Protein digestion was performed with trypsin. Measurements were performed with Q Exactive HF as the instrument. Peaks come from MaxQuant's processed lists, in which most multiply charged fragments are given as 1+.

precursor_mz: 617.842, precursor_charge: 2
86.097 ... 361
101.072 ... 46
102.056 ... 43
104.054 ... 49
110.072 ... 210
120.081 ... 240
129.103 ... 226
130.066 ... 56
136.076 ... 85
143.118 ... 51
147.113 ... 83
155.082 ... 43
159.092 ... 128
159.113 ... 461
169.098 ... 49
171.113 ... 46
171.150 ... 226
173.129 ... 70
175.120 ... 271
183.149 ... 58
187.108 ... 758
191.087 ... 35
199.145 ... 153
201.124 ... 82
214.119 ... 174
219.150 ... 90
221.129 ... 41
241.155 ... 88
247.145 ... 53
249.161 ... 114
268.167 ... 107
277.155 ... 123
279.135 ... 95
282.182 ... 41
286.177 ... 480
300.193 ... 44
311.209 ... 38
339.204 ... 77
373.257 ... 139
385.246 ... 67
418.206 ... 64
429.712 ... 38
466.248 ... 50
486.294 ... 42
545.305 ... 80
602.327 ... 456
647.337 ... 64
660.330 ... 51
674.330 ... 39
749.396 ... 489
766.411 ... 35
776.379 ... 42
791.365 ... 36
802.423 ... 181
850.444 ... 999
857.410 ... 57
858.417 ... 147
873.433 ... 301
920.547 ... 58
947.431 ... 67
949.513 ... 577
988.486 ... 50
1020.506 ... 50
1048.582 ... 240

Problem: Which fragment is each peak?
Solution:
120.081: immonium F
159.113: a2
169.098: b2-18
171.150: internal VV-28
173.129: internal VT-28
175.120: y1
187.108: b2
199.145: internal VV
201.124: internal VT
268.167: b3-18
282.182: internal VVT-18
286.177: b3
300.193: internal VVT
373.257: y3
385.246: b4
486.294: b5
545.305: y5
602.327: y6
749.396: y7
850.444: y8
949.513: y9
1048.582: y10

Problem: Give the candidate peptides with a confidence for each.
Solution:
1. SVVVTFGGDVVR	confident

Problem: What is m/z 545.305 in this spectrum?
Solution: m/z 545.305 is y5: the last 5 residues (GDVVR), charge 1+.

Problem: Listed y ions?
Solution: y1, y3, y5, y6, y7, y8, y9 and y10.

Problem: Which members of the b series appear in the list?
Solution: b2, b3, b4 and b5.

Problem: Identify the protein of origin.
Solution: FeS cluster assembly protein SufD (sufD, A0ABY3Z9H1), residues 212 to 223.